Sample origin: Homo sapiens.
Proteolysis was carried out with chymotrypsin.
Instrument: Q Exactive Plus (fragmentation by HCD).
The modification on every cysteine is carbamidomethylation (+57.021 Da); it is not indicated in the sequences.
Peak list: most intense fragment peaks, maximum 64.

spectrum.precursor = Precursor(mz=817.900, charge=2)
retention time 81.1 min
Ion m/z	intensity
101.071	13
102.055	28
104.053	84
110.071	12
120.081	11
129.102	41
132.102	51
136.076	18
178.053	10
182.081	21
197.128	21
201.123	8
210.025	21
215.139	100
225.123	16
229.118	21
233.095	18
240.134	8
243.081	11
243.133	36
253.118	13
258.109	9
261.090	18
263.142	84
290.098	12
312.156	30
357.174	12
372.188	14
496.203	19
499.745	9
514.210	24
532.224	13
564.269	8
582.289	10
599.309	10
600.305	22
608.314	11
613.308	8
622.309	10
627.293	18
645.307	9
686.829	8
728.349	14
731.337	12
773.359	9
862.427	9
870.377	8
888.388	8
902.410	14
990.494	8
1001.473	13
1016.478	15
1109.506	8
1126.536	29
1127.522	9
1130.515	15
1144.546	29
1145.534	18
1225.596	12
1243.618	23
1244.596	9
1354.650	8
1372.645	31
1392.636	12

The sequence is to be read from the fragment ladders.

The precursor has m/z 817.900 and charge 2+, which gives a neutral mass of 1633.785 Da.

y series | from C-terminus | start H2O + H+ (19.018):
y1 132.102: +113.084 = L/I
y2 263.142: +131.040 = M
y? 862.427: +599.285 = a stretch that the mass alone does not identify
y? 990.494: +128.067 = Q
Delta mass, final y ion to intact peptide (MH+): 644.30 = a stretch that the mass alone does not identify

b ions in order from the N-terminus, measured from a proton (1.007):
b2 243.133: +242.126 = a gap that could be E + L/I, or K + N
b? 532.224: +289.091 = a gap that could be C(+57.02) + E
b? 645.307: +113.083 = L/I
b? 773.359: +128.052 = Q
b? 888.388: +115.029 = D
b? 1016.478: +128.090 = K
b? 1144.546: +128.068 = Q
b? 1243.618: +99.072 = V
b? 1372.645: +129.027 = E
Final b -> MH+ less water: 244.14 = a gap that could be F + P, or L/I + M

Putting the steps together: [242.126 Da][289.091 Da]LQDKQVEML. This is not a full sequence. L stands for leucine or isoleucine, which have the same mass.

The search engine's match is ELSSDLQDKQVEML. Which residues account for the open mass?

- EL: calculated 242.127, observed 242.126
- SSD: calculated 289.091, observed 289.091
The whole peptide comes to 1633.787 Da, against 1633.785 measured.

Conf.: 99%
Fragment assignments: 101.071 imm(Q); 102.055 a1; 104.053 imm(M); 132.102 y1; 201.123 internal-LS; 215.139 a2; 225.123 b2-H2O; 229.118 internal-DL; 233.095 internal-EM-CO; 243.081 internal-EM-H2O; 243.133 b2; 261.090 internal-EM; 263.142 y2; 290.098 internal-SSD; 312.156 b3-H2O; 357.174 internal-DLQ; 372.188 internal-QDK; 499.745 b9-H2O²⁺; 514.210 b5-H2O; 532.224 b5; 564.269 b10-NH3²⁺; 613.308 b11-H2O²⁺; 622.309 b11²⁺; 627.293 b6-H2O; 645.307 b6; 686.829 b12²⁺; 773.359 b7; 862.427 y7; 870.377 b8-H2O; 888.388 b8; 990.494 y8; 1016.478 b9; 1126.536 b10-H2O; 1127.522 b10-NH3; 1144.546 b10; 1225.596 b11-H2O; 1243.618 b11; 1354.650 b12-H2O; 1372.645 b12